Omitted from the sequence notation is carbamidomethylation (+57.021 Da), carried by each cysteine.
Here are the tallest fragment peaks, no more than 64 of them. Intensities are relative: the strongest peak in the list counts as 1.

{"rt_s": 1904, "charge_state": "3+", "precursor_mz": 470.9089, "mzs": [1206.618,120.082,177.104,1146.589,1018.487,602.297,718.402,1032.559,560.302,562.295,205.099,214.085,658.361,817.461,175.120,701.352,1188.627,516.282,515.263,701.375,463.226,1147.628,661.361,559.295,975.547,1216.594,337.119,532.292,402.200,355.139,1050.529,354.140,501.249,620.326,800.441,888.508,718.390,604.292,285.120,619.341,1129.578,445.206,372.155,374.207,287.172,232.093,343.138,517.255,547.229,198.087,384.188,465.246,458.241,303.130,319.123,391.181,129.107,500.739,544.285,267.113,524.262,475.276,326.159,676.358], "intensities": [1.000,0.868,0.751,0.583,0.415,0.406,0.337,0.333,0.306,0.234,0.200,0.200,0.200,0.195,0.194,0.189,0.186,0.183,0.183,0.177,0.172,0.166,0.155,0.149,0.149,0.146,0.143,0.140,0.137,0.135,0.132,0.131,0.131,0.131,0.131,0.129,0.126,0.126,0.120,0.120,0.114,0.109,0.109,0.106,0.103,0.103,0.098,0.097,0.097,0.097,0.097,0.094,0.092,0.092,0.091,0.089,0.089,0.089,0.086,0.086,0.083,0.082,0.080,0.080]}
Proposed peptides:
  GFSSGSAVVSGGSRR (99%)
Modified residues: none; Calculated monoisotopic mass: 1409.7011 Da; Precursor error: +2.6 ppm; Bond coverage: 10 of 14; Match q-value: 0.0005; Source protein: Keratin, type II cytoskeletal 2 epidermal (KRT2, P35908); Measured neutral mass: 1409.705 Da; Order not shown by the fragments: G1-F2, V9-S10, G12-R14
Labelled peaks:
* 120.082 = imm. F
* 175.120 = y1
* 177.104 = a2
* 205.099 = b2
* 214.085 = int SSG-18
* 232.093 = int SSG
* 303.130 = int SGSA
* 458.241 = y4-17
* 475.276 = y4
* 515.263 = y5-17
* 532.292 = y5
* 560.302 = y12^2
* 602.297 = y6-17
* 701.375 = y7-17
* 718.390 = y7
* 800.441 = y8-17
* 817.461 = y8
* 888.508 = y9
* 975.547 = y10
* 1032.559 = y11
* 1188.627 = y13-18
* 1206.618 = y13

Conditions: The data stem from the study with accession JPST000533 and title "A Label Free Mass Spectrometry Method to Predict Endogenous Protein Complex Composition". The analysed material came from Arabidopsis thaliana. Peptides were generated by digestion with trypsin.